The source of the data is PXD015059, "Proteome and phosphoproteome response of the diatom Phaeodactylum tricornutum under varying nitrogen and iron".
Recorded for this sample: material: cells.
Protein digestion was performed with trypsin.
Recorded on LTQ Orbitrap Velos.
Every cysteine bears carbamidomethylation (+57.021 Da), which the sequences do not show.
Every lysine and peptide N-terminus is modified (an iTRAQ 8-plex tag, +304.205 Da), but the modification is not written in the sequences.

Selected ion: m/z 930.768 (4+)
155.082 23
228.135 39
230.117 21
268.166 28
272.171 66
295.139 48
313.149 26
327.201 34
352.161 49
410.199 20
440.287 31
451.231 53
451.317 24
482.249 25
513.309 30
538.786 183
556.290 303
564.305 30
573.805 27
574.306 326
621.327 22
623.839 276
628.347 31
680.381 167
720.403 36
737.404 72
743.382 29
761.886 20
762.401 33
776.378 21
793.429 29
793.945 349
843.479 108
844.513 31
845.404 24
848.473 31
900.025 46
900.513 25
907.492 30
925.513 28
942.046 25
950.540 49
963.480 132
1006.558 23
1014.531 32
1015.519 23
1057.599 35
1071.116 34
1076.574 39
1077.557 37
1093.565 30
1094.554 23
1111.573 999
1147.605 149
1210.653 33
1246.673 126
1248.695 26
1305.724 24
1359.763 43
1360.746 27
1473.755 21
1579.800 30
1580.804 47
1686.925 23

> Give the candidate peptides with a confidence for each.
  GCVVGADIAVLNLVITQIGPNTVPGLTDDQIPR (prob. 0.99)

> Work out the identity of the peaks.
y_2	272.17
y_4	513.31
y_5	628.35
y_6	743.38
y_9	1014.53
y_10	1111.57
y_10^2	556.29
y_11	1210.65
y_14^2	761.89
y_15	1579.80
b_3	621.33
b_4	720.40
b_6	848.47
b_7	963.48
b_8	1076.57
b_9	1147.61
b_10	1246.67
b_11	1359.76
y_10-H2O	1093.57
y_10-NH3	1094.55
GP internal	155.08
LN internal	228.14
IGP internal	268.17
PNT-H2O internal	295.14
PNT internal	313.15
VLN internal	327.20
VLNL internal	440.29
y_15 M+1	1580.80

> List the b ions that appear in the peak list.
b3, b4, b6, b7, b8, b9, b10 and b11.